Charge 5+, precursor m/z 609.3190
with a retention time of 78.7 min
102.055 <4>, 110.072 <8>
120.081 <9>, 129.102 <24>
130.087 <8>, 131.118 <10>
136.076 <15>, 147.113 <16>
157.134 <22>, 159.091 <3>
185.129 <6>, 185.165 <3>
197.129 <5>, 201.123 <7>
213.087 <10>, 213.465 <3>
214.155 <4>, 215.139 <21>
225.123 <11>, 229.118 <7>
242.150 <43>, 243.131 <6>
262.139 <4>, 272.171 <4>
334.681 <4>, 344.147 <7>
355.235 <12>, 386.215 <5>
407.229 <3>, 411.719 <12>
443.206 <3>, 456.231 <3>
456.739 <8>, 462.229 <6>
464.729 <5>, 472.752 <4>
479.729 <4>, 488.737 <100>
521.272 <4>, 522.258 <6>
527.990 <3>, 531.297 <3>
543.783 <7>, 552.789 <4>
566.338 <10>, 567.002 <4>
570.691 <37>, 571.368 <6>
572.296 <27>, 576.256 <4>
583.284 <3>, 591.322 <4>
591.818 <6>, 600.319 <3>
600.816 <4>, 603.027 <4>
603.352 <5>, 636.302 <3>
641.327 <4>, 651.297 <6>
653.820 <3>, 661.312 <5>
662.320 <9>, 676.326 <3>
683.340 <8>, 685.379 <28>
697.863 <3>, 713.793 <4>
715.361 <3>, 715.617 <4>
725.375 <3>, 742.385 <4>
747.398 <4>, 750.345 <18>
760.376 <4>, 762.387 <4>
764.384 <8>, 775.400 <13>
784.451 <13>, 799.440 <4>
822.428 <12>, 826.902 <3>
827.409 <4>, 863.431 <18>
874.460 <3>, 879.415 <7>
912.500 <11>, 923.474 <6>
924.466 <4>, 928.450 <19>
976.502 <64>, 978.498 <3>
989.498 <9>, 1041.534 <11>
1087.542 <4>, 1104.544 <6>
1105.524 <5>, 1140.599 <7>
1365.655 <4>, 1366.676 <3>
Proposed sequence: ALSDHHVYLEGTLLKPN[+0.9840]MVTPGHACPIK - probable, 90%
Chemical formula: C136H216N36O39S2
Theoretical neutral mass: 3041.5467 Da
Explained intensity: 24%
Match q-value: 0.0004
Taxon: Mus musculus
Stretches of unproven order: A1-L2, D4-H6, L9-E10, G11-T12, P16-V19, A24-P26
Fragment assignments: immonium E at 102.06, immonium H at 110.07, y1-H2O at 129.10, y1-NH3 at 130.09, immonium Y at 136.08, y1 at 147.11, a2 at 157.13, b2 at 185.13, y6 2+ at 334.68, y8 2+ at 411.72, b8 2+ at 462.23, y5 at 531.30, b10 2+ at 583.28, b6 at 661.31, b12 2+ at 662.32, y13 2+ at 683.34, y7 at 725.38, y14 2+ at 747.40, b7 at 760.38, b14 2+ at 775.40, y8 at 822.43, y9 at 923.47, y25 3+ at 924.47, b26 3+ at 928.45, y13 at 1365.66

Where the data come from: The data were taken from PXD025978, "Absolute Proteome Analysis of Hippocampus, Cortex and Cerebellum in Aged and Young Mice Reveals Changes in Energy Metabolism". Organism of origin: Mus musculus. Sample details: strain: C57BL/10J; extract: SDS lysate, MED FASP LysC and trypsin digest. Digestion was done with trypsin. Instrument = Q Exactive HF; fragmentation = HCD.